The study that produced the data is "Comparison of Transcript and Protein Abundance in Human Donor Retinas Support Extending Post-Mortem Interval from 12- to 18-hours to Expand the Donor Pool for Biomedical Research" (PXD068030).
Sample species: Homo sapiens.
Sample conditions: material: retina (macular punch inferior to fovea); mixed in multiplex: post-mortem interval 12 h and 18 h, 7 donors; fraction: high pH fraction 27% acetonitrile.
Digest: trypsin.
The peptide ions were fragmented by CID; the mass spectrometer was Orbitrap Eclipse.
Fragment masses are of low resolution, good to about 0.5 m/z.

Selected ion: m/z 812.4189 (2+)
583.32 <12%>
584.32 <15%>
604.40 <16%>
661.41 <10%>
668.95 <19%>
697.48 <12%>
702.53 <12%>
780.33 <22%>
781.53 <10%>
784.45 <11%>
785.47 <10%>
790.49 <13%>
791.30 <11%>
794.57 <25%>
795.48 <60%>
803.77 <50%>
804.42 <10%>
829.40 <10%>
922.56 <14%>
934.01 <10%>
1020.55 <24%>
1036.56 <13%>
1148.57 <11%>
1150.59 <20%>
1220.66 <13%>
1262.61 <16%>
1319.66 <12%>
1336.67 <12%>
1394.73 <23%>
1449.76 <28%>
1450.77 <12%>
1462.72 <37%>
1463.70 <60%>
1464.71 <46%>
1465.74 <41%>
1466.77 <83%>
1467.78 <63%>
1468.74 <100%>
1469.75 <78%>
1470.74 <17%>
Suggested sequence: [+304.2071]-GNQGFNNNWLR
Reliability: 0.99
Modifications: a TMTpro tag on the N-terminus; Elemental formula: C65[13C]7H107N21[15N]2O20; Theoretical neutral mass: 1622.8238 Da; Intensity explained: 25%; From protein: Cartilage acidic protein 1 (CRTAC1, Q9NQ79); Residues: 437-447; Species: Homo sapiens; Order taken from the database: F5-N6
Identified fragments:
| m/z | ion |
|---|---|
| 803.77 | p-H2O 2+ |
| 1449.76 | b_10 |
| 1020.55 | y_8 |
| 1150.59 | b_8 |
| 1262.61 | y_10 |
| 604.40 | b_3 |
| 922.56 | b_6 |
| 1036.56 | b_7 |
| 790.49 | b_5-H2O |
| 702.53 | y_5 |
| 1319.66 | b_9-NH3 |
| 1336.67 | b_9 |
| 1450.77 | b_10 isotope |
| 1148.57 | y_9 |
| 661.41 | b_4 |